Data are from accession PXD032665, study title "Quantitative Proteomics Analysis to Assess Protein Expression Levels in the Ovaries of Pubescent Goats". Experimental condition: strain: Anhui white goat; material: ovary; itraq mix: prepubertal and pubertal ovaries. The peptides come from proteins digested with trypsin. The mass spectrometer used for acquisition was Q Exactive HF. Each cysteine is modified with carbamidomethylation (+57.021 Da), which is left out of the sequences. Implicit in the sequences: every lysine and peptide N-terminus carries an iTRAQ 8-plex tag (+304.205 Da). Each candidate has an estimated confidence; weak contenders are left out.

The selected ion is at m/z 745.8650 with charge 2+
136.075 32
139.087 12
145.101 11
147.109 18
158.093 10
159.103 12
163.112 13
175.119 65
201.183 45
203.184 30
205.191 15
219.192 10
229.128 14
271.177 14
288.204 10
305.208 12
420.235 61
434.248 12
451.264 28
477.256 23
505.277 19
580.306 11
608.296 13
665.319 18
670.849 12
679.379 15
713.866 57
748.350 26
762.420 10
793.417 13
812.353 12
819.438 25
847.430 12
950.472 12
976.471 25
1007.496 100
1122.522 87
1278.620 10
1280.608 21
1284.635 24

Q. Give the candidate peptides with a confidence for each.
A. DGMGM[Oxidation]VEYLR [0.99]

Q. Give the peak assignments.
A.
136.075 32 imm(Y)
139.087 12 ?
145.101 11 ?
147.109 18 ?
158.093 10 y1-NH3
159.103 12 ?
163.112 13 ?
175.119 65 y1
201.183 45 ?
203.184 30 ?
205.191 15 ?
219.192 10 ?
229.128 14 ?
271.177 14 y2-NH3
288.204 10 y2
305.208 12 intact tag
420.235 61 b1
434.248 12 y3-NH3
451.264 28 y3
477.256 23 b2
505.277 19 ?
580.306 11 y4
608.296 13 b3
665.319 18 b4
670.849 12 ?
679.379 15 y5
713.866 57 prec-CH4SO²⁺
748.350 26 b5-CH4SO
762.420 10 ?
793.417 13 ?
812.353 12 b5
819.438 25 ?
847.430 12 ?
950.472 12 y8-CH4SO
976.471 25 b7-CH4SO
1007.496 100 y9-CH4SO
1122.522 87 ?
1278.620 10 ?
1280.608 21 ?
1284.635 24 ?

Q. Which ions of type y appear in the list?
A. y1, y2, y3, y4 and y5.

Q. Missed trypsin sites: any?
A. Missed sites: 0.